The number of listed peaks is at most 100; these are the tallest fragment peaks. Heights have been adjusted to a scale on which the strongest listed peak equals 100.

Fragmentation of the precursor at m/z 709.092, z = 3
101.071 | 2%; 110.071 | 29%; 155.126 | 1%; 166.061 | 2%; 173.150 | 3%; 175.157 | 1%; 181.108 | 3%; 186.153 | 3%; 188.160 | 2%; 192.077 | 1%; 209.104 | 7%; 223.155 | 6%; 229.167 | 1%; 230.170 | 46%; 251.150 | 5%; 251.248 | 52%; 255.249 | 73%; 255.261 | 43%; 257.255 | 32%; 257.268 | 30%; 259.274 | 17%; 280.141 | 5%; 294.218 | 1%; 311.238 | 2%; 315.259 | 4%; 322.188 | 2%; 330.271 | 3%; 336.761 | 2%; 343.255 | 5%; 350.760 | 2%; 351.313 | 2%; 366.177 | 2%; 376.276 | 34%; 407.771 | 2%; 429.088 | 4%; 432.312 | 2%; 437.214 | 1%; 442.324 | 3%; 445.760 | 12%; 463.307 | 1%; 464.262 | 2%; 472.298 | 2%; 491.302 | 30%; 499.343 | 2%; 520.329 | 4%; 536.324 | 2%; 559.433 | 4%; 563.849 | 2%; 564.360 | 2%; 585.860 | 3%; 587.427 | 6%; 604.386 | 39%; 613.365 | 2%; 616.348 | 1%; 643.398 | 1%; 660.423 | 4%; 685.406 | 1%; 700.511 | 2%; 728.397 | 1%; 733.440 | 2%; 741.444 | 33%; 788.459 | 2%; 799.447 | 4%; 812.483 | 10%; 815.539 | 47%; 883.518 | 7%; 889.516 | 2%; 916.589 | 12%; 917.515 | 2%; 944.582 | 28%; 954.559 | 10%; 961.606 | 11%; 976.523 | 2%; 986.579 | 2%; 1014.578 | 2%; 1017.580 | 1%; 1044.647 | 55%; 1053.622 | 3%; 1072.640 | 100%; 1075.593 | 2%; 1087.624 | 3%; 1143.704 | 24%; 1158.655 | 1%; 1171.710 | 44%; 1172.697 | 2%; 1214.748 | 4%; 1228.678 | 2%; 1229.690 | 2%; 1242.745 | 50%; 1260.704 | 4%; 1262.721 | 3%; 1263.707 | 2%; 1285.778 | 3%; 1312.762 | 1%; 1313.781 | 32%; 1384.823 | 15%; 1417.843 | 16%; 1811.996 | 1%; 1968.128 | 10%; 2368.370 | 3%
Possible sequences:
1) [+229.1629]-K[+229.1629]LDEQVAAAHLDK[+229.1629] | 99%
Modified residues: a TMT 6/10/11-plex tag on the N-terminus, a TMT 6/10/11-plex tag on K1 and a TMT 6/10/11-plex tag on K13; Calculated mass: 2124.2511 Da; Intensity explained: 60%; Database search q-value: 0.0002; Protein: adenosylhomocysteinase (A0A3Q2DK66); Species: Cyprinodon variegatus; Observed mass: 2124.254 Da; Order not fixed by the main ion series: none
Fragment assignments: y1 +K[+229.1629] = 376.276, y2 +D = 491.302, y3 +L = 604.386, y4 +H = 741.444, y5 +A = 812.483, y6 +A = 883.518, y7 +A = 954.559, y8 +V = 1053.622, b1 +[+229.1629]-K[+229.1629] = 587.427, b1²⁺ = 294.218, b2 +L = 700.511, b2²⁺ = 350.760, b3 +D = 815.539, b4 +E = 944.582, b5 +Q = 1072.640, b6 +V = 1171.710, b7 +A = 1242.745, b8 +A = 1313.781, b9 +A = 1384.823, b7-NH3²⁺ = 613.365, a1 = 559.433, a4 = 916.589, a5 = 1044.647, a7 = 1214.748, int. AH-CO = 181.108, int. AH = 209.104, int. HL-CO = 223.155, int. HL = 251.150, int. AAH = 280.141, int. AHL = 322.188, int. HLD = 366.177, int. AHLD = 437.214, imm Q = 101.071, imm H = 110.071, cleaved tag = 230.170

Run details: The sample analysed here came from Cyprinodon variegatus. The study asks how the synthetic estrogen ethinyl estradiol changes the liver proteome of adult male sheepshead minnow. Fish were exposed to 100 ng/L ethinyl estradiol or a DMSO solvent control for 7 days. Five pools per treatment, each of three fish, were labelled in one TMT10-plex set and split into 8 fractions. Conditions of this sample: run type: fraction series; material: liver; sex: male; TMT mix: 5 ethinyl estradiol 100 ng/L pools and 5 solvent control (DMSO) pools; time: 7 days exposure. Protein cleavage by trypsin. MS used: LTQ Orbitrap Elite.